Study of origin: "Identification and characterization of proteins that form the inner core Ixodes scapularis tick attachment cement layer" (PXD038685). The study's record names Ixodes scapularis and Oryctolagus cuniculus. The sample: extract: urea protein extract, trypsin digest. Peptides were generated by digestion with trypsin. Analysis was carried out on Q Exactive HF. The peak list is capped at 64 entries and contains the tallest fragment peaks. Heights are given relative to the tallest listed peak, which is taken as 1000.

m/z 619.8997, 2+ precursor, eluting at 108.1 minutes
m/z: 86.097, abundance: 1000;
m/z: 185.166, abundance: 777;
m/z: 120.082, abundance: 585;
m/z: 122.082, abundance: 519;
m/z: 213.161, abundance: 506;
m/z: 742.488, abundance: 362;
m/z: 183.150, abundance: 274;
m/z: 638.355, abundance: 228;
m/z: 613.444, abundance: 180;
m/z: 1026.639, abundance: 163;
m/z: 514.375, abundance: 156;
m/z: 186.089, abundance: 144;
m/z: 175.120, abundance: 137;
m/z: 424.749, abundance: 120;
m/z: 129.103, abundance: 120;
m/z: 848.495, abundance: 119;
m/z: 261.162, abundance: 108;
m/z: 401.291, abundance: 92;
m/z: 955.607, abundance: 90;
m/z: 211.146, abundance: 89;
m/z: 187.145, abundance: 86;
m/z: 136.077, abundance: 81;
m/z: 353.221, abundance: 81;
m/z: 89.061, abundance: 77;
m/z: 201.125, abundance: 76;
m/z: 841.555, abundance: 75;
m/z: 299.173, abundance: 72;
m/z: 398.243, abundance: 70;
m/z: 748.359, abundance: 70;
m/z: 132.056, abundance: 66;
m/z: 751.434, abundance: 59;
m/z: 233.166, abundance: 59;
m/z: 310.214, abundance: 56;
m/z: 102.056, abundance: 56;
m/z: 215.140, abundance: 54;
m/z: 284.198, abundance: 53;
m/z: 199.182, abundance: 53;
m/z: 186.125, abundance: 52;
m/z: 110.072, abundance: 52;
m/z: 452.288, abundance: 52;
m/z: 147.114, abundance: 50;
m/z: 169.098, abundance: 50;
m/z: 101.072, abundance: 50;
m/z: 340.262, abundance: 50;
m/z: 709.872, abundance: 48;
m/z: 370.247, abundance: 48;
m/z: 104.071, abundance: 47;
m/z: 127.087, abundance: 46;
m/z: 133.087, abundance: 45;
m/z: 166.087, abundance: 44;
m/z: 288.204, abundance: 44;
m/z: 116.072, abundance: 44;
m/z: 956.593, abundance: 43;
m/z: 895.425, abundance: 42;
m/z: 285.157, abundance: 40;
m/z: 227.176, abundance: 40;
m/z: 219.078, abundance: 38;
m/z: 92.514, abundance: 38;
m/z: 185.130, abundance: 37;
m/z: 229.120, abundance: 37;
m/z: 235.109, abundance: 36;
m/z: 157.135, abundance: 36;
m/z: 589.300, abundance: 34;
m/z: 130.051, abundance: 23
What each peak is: Imm-L/I 86.097; a2 185.166; b2 213.161; y6 742.488; y5 613.444; y9 1026.639; y4 514.375; int. AN 186.089; y1 175.120; y3 401.291; y8 955.607; int. VE-CO 201.125; y7 841.555; int. LAN 299.173; b4 398.243; Imm-E 102.056; b3 284.198; int. LL-CO 199.182; int. LLI 340.262; a4 370.247; y2 288.204; int. ANV 285.157; int. LL 227.176; int. LA 185.130; int. VE 229.120; int. LA-CO 157.135
Best candidate: VLANVEVLLIR, 0.99
Modified residues: none
Formula: C57H103N15O15
Calculated monoisotopic mass: 1237.7758 Da
Error: +7.3 ppm
Source protein: Putative basement membrane-specific heparan sulfate proteoglycan core protein-like isoform x6 (A0A4D5S4Z5)
Residues: 1234-1244
Organism: Ixodes scapularis
Neutral mass: 1237.785 Da
Likely also present: KM(ox)TLEEFLPIYSQIK, charge 3, m/z 619.34; its peaks: y1 147.114; y5 638.355; b6 748.359; y7 848.495; b7 895.425